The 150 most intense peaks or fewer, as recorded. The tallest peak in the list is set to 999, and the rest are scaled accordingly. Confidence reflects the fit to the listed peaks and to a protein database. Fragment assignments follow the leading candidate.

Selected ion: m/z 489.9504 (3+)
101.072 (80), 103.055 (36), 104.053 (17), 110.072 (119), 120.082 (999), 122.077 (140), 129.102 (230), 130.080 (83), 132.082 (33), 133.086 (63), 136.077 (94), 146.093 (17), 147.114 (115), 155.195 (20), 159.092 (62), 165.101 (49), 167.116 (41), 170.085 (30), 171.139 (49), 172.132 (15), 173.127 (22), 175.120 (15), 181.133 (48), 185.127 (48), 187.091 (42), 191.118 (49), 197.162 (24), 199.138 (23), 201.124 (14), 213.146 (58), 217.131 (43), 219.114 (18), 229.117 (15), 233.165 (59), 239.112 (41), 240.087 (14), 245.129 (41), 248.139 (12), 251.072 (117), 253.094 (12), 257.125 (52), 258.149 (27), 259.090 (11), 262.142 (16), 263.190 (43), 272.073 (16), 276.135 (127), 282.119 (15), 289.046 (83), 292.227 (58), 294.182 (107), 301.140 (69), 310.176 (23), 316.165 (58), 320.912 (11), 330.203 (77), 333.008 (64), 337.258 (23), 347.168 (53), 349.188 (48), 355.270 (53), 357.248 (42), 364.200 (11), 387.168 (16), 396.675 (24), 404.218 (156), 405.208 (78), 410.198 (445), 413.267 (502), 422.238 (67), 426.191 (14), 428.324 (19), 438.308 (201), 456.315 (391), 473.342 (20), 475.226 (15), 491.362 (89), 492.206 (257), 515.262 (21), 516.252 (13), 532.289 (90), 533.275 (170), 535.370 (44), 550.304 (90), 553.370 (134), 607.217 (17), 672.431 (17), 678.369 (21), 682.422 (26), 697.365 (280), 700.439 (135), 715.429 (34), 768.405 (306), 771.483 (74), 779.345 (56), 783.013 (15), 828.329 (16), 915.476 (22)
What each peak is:
- 147.114: y1+
- 294.182: y2+
- 422.238: y3+
- 550.304: y4+
- 697.365: y5+
- 349.188: y5++
- 768.405: y6+
- 915.476: y7+
- 355.270: b3+
- 456.315: b4+
- 553.370: b5+
- 700.439: b6+
- 771.483: b7+
- 129.102: y1-H2O+
- 405.208: y3-NH3+
- 532.289: y4-H2O+
- 533.275: y4-NH3+
- 337.258: b3-H2O+
- 438.308: b4-H2O+
- 535.370: b5-H2O+
- 682.422: b6-H2O+
- 428.324: a4+
- 191.118: internal-FA-CO
- 219.114: internal-FA
- 245.129: internal-PF
- 248.139: internal-FQ-CO
- 257.125: internal-QQ
- 276.135: internal-FQ
- 316.165: internal-PFA
- 101.072: Imm-Q
- 120.082: Imm-F
Peptide matches:
1) KLITPFAFQQFK (prob. 99%)
Mods: none
Formula: C73H110N16O16
Precursor mass error: +0.5 ppm
Intensity explained: 52%
Cleavages seen: 9 of 11
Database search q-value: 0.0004
Neutral mass: 1466.829 Da
Residues the ladder does not order: K1-I3

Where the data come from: Derived from Paramecium tetraurelia. The study examines the role of the Spt4-Spt5 elongation complex in germline non-coding transcription during meiosis in Paramecium tetraurelia. Cells expressing 3xFLAG-tagged Spt4mB or Spt5m, and control cells, were harvested at the start of the sexual cycle, and anti-FLAG pull-downs were analysed by mass spectrometry to identify interacting proteins. Sample details: material: whole-cell extract; time: beginning of sexual cycle (meiosis); medium: WGP medium, then starved; extract: anti-FLAG immunoprecipitate. Proteins were proteolysed with trypsin. The measurements were made on Q Exactive.